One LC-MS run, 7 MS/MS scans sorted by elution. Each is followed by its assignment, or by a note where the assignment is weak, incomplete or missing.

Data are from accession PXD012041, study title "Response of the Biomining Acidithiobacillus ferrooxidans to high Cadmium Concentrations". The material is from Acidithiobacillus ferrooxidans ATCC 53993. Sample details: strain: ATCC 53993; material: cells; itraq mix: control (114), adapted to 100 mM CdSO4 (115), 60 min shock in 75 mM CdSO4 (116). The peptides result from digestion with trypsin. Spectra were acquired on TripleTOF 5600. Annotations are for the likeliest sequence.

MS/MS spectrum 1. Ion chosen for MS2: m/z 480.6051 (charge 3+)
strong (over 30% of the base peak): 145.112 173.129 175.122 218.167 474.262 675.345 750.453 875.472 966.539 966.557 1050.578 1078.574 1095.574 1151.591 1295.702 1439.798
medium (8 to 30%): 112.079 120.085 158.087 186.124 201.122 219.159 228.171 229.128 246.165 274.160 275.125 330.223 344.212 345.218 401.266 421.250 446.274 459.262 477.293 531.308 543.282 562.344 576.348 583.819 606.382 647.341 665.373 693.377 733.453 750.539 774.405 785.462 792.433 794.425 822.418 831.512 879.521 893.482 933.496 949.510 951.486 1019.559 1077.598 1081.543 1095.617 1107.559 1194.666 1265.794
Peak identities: 175.122 is y1 | 421.250 is y3 | 446.274 is a3 | 474.262 is b3 | 477.293 is internal GK[iTRAQ4plex]F | 543.282 is b4-H2O | 583.819 is b8++ | 733.453 is y5-NH3 | 879.521 is y6 | 949.510 is y7-NH3 | 966.557 is y7 | 1019.559 is b7 | 1077.598 is y8-H2O | 1078.574 is y8-NH3 | 1095.574 is y8 | 1194.666 is y9
Shortlist:
* [iTRAQ4plex]-TVESEGK[iTRAQ4plex]FVR: 99%
Share of listed intensity explained: 29%; Taxon: Acidithiobacillus ferrooxidans; Neutral mass: 1438.793 Da

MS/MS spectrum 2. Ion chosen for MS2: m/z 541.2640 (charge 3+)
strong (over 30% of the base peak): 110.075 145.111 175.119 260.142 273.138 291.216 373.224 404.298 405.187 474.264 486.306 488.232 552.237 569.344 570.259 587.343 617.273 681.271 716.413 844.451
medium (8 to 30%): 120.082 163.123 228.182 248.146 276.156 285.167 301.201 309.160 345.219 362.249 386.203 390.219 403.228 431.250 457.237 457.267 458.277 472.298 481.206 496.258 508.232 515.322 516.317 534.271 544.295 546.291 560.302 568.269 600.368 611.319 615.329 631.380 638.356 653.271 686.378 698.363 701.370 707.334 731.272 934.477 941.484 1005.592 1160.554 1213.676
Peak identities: 175.119 is y1 | 386.203 is y3-NH3 | 403.228 is y3 | 405.187 is b2 | 457.237 is y4-NH3 | 474.264 is y4 | 552.237 is b3 | 569.344 is y5-H2O | 587.343 is y5 | 617.273 is b4-CH4SO | 653.271 is a4 | 681.271 is b4 | 844.451 is y8
Shortlist:
* [iTRAQ4plex]-MEM[Oxidation]EPGAELALDR: 95%
* [iTRAQ4plex]-M[Oxidation]EMEPGAELALDR: 5%
Localization is not certain.
Share of listed intensity explained: 27%; Taxon: Acidithiobacillus ferrooxidans; Neutral mass: 1620.770 Da

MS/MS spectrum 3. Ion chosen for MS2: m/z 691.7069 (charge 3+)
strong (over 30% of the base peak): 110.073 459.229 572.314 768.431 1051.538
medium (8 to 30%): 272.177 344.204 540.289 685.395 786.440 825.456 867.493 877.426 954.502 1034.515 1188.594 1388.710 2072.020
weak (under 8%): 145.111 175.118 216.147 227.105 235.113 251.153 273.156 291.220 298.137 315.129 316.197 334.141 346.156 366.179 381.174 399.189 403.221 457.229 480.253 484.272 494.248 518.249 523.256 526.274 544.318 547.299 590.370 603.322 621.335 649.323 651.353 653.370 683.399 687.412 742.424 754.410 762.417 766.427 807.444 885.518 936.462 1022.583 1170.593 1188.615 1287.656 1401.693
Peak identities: 110.073 is immonium H | 175.118 is y1 | 216.147 is b1 | 298.137 is internal PEA | 344.204 is b3 | 459.229 is b4 | 523.256 is y4-NH3 | 526.274 is y9++ | 540.289 is y4 | 544.318 is a5 | 572.314 is b5 | 649.323 is internal PEATIH | 651.353 is b12-H2O++ | 653.370 is y5 | 685.395 is b6 | 754.410 is y6 | 768.431 is b7-H2O | 786.440 is b7 | 807.444 is y7-H2O | 825.456 is y7 | 867.493 is b8-H2O | 885.518 is b8 | 954.502 is y8 | 1022.583 is b9 | 1034.515 is y9-NH3 | 1051.538 is y9 | 1170.593 is y10-H2O | 1188.615 is y10 | 1287.656 is y11 | 1388.710 is y12
Shortlist:
* [iTRAQ4plex]-AGADIITVHPEATIHLDR: 50%
* [iTRAQ4plex]-AGADIITVHPEATLHLDR: 50%
Leucine and isoleucine cannot be told apart here.
Neutral mass: 2072.099 Da

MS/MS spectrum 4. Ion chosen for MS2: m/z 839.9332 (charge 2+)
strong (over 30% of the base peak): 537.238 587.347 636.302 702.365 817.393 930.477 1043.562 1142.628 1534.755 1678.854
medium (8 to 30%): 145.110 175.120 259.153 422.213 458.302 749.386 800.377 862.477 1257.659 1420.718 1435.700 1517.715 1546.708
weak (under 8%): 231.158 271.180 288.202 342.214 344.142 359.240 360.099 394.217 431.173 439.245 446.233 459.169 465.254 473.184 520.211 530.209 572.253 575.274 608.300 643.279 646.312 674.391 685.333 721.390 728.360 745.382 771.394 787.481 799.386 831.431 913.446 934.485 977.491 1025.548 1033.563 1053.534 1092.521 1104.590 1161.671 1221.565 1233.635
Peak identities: 175.120 is y1 | 446.233 is b3 | 458.302 is y4 | 575.274 is b4 | 646.312 is b5 | 745.382 is b6 | 831.431 is precursor-NH3++ | 934.485 is y8 | 1033.563 is y9 | 1104.590 is y10 | 1221.565 is b10 | 1233.635 is y11 | 1435.700 is y13
Shortlist:
* [iTRAQ4plex]-VSDEAVSFNQLIGR: 90%
Share of listed intensity explained: 9%; Taxon: Acidithiobacillus ferrooxidans; Neutral mass: 1677.852 Da

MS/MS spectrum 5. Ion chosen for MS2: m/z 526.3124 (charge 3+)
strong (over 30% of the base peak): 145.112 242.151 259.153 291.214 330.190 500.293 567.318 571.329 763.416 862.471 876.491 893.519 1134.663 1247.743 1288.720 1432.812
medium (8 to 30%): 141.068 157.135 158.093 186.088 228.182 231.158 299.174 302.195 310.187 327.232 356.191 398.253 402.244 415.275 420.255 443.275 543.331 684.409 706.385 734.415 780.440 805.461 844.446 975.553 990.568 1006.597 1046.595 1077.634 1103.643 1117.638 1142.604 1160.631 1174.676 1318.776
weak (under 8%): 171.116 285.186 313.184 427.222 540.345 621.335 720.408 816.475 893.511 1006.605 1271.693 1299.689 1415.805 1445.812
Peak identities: 231.158 is a1 | 259.153 is b1 | 291.214 is y1 | 302.195 is a2 | 313.184 is internal AIGA | 330.190 is b2 | 402.244 is y2-H2O | 415.275 is a3 | 420.255 is y2 | 443.275 is b3 | 500.293 is b4 | 543.331 is a5 | 567.318 is y3 | 571.329 is b5 | 684.409 is b6 | 706.385 is y4-NH3 | 763.416 is y5-NH3 | 780.440 is y5 | 876.491 is y6-NH3 | 893.519 is y6 | 1006.605 is y7 | 1077.634 is y8 | 1117.638 is y9-NH3 | 1134.663 is y9 | 1247.743 is y10 | 1318.776 is y11
Shortlist:
* [iTRAQ4plex]-NAIGAILGRFEK[iTRAQ4plex]: 99%
Share of listed intensity explained: 59%; Taxon: Acidithiobacillus ferrooxidans; Neutral mass: 1575.915 Da

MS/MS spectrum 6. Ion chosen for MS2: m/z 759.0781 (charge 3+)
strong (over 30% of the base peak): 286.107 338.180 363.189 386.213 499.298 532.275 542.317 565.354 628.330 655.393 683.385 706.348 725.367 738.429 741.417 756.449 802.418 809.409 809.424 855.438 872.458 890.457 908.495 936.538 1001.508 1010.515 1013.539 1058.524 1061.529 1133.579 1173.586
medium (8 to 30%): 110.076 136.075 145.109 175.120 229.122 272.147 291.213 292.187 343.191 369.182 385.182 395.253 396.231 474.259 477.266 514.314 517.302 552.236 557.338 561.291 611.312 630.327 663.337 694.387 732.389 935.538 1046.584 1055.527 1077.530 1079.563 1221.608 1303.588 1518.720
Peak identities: 145.109 is cleaved tag | 175.120 is y1 | 395.253 is b2 | 514.314 is a3 | 542.317 is b3 | 630.327 is y5 | 655.393 is b4 | 738.429 is b5-H2O | 756.449 is b5 | 802.418 is y7 | 936.538 is b7-H2O | 1061.529 is y10
Shortlist:
* [iTRAQ4plex]-HLFITPTM[Oxidation]LGTTATNPMLR: 80%
* [iTRAQ4plex]-HLFITPTMLGTTATNPM[Oxidation]LR: 10%
Localization is not certain.
Neutral mass: 2274.212 Da

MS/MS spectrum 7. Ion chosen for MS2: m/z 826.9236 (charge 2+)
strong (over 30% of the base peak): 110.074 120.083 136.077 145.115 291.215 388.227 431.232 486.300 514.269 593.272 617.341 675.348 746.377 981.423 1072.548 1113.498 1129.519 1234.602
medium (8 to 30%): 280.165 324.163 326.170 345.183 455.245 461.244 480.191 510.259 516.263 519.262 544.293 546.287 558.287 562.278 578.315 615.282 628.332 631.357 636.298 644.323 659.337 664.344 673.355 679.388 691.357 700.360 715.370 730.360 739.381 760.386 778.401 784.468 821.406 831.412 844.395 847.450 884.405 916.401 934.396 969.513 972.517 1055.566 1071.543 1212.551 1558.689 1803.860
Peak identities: 486.300 is b3 | 617.341 is b4 | 746.377 is b5 | 1071.543 is b8 | 1234.602 is b9
Shortlist:
* [iTRAQ4plex]-LEVMEPLDYLLSS: 90%
Share of listed intensity explained: 13%; Taxon: Acidithiobacillus ferrooxidans; Neutral mass: 1651.833 Da